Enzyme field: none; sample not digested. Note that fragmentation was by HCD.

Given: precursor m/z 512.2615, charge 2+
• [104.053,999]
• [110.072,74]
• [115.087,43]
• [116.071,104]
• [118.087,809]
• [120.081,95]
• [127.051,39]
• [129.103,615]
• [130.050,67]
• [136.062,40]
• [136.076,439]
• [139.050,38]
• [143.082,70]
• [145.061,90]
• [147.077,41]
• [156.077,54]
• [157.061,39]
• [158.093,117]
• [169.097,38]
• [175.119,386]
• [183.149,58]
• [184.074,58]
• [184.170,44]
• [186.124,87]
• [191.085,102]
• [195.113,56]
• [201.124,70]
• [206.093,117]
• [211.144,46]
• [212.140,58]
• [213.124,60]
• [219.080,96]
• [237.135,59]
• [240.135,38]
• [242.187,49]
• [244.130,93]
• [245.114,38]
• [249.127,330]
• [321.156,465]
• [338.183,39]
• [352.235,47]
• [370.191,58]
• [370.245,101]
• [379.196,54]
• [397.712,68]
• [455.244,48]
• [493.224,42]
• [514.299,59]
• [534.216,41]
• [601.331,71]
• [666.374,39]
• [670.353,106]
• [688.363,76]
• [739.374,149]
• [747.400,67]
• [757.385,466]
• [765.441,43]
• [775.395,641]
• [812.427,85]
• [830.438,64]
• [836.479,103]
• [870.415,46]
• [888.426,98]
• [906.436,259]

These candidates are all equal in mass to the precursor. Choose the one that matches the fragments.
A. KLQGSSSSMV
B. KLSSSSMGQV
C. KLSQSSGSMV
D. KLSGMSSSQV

Selected: A, KLQGSSSSMV. b and y ion matches: 9 for A, 3 for B, 6 for C and 3 for D.

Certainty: 99%
Identified fragments: imm(M) at 104.05 | y1 at 118.09 | internal GS-18 at 127.05 | internal GS at 145.06 | internal SM-28 at 191.09 | internal SM at 219.08 | b2 at 242.19 | y2 at 249.13 | b3-18 at 352.24 | b3 at 370.25 | b8-18^2 at 379.20 | b5 at 514.30 | b6 at 601.33 | b7-18 at 670.35 | b7 at 688.36 | a8 at 747.40 | b8-18 at 757.39 | b8 at 775.40 | b9-18 at 888.43 | b9 at 906.44